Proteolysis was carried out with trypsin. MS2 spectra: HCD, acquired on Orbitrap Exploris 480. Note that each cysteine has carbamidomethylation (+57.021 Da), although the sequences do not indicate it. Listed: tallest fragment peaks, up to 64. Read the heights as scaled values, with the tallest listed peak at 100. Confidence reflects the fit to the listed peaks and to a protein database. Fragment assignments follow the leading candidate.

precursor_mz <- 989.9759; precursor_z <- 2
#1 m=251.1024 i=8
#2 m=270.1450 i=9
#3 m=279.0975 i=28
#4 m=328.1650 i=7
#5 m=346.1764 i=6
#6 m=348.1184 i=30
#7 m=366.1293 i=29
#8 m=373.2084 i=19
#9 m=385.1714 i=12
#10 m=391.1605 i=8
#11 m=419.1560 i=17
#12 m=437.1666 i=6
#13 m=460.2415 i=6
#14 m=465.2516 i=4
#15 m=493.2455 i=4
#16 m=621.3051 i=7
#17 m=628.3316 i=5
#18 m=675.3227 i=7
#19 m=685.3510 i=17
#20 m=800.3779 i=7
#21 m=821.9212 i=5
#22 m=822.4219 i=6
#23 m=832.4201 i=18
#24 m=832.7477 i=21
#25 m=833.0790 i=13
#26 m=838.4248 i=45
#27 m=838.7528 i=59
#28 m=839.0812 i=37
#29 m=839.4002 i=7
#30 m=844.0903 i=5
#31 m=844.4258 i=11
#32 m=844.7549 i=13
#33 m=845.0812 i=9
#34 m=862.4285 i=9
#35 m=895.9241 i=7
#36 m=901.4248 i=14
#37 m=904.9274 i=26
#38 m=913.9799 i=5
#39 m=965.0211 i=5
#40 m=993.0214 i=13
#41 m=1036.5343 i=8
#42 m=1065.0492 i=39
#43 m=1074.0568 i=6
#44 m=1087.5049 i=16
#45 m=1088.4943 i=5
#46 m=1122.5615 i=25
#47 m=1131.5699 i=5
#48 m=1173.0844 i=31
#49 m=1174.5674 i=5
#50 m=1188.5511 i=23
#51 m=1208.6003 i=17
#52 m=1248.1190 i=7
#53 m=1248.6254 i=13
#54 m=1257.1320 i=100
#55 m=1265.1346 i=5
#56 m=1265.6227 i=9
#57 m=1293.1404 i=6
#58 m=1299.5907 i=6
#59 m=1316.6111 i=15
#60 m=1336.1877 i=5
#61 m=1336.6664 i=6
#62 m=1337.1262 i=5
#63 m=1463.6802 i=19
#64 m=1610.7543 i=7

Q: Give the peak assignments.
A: y3 = 373.2084, y4 = 460.2415, y6 = 628.3316, y7 = 685.3510, y8 = 800.3779, y9 = 901.4248, y10 = 1087.5049, y11 = 1188.5511, y12 = 1316.6111, y13 = 1463.6802, y14 = 1610.7543, y16(2+) = 904.9274, y12-17 = 1299.5907, y16-18(2+) = 895.9241

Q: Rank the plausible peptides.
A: VAPTFFQTWTDGPASPEK [0.99]

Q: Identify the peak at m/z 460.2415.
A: That's y4 at m/z 460.2415, in other words the last 4 residues (SPEK), charge 1+.

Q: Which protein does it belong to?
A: Oxidoreductase, zinc-binding dehydrogenase family (MXAN_2282, Q1DA20), residues 85 to 102.